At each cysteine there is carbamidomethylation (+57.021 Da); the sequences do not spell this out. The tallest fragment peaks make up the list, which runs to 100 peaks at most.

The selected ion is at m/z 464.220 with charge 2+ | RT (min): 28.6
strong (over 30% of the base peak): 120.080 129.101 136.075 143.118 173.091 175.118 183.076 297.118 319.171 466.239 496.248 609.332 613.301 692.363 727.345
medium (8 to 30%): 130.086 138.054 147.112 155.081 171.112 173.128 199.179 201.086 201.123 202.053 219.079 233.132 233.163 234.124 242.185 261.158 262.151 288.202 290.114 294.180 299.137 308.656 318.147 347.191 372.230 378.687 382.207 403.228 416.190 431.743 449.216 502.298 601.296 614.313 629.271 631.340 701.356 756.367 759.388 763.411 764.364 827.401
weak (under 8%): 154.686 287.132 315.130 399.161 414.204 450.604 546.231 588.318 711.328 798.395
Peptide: EANFFGSR (99%)
Elemental formula: C41H58N12O13
Intensity explained: 37%
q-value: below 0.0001
Source protein: WD and tetratricopeptide repeats protein 1 (adpr-1, Q4W5Q8)
Order not fixed by the main ion series: none
Fragment annotation: 120.080 [immonium F], 173.091 [a2], 175.118 [y1], 183.076 [b2-H2O], 201.086 [b2], 262.151 [y2], 287.132 [a3], 297.118 [b3-H2O], 315.130 [b3], 319.171 [y3], 449.216 [y4-NH3], 466.239 [y4], 613.301 [y5], 727.345 [y6], 798.395 [y7]

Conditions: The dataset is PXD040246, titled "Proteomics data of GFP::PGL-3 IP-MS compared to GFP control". Source organism: Caenorhabditis elegans. The sample: material: embryos; treatment: heat stress (26 °C); extract: GFP-Trap immunoprecipitation. Digestion: trypsin. Fragmentation was carried out by HCD, with Orbitrap Exploris 480 as the instrument.